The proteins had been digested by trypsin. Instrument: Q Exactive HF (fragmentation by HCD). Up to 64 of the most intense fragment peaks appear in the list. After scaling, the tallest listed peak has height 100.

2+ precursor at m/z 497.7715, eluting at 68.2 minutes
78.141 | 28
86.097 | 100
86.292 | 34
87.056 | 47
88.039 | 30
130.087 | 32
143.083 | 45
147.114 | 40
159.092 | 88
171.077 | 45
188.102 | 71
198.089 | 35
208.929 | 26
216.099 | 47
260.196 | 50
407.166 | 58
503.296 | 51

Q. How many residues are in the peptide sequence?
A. The peptide is 8 residues long.

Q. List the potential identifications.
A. {"NTIYGWLK": "95%"}

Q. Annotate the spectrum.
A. 86.097 = immonium L/I, 87.056 = a1, 130.087 = y1-NH3, 147.114 = y1, 159.092 = immonium W, 188.102 = a2, 198.089 = b2-H2O, 216.099 = b2, 260.196 = y2, 503.296 = y4

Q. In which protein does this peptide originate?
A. IS630-Spn1, transposase Orf1 (SPD_1014, A0A0H2ZMD9, Streptococcus pneumoniae), residues 33 to 40; number of other genes with the same peptide: 3.

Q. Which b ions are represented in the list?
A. b2.